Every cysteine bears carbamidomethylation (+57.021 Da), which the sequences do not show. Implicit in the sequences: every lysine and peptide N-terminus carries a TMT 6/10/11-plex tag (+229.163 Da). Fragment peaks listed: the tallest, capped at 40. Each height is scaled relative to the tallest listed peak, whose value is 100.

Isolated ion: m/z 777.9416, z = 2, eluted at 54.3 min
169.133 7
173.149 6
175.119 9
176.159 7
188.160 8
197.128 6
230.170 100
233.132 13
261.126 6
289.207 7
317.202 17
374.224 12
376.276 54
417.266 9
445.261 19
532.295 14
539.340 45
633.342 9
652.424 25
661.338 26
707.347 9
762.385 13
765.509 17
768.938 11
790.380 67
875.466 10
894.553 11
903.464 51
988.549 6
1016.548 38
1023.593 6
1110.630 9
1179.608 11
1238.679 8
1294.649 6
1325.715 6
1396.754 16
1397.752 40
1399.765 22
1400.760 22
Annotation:
* 376.276 = y1 +K
* 539.340 = y2 +Y
* 652.424 = y3 +L
* 765.509 = y4 +L
* 894.553 = y5 +E
* 1023.593 = y6 +E
* 1110.630 = y7 +S
* 1238.679 = y9 +GA
* 317.202 = b1 +S
* 374.224 = b2 +G
* 445.261 = b3 +A
* 532.295 = b4 +S
* 661.338 = b5 +E
* 790.380 = b6 +E
* 903.464 = b7 +L
* 1016.548 = b8 +L
* 1179.608 = b9 +Y
* 289.207 = a1
* 417.266 = a3
* 633.342 = a5
* 762.385 = a6
* 875.466 = a7
* 988.549 = a8
* 768.938 = precursor-H2O^2+
* 230.170 = tag ion
Likeliest peptide: SGASEELLYK [0.99]
Precursor error: -1.3 ppm
Matched intensity: 77%
Backbone bonds with an ion: 9 of 9
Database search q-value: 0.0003
Protein match: Unconventional myosin-Ib (Myo1b, P46735)
Protein positions: 213-222
Organism: Mus musculus
Termini: one end was not made by the enzyme

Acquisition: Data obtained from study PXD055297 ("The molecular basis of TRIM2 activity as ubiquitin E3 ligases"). Species listed for the study: Homo sapiens and Mus musculus. Enzymatic digestion was performed using trypsin. Spectra were acquired by HCD fragmentation.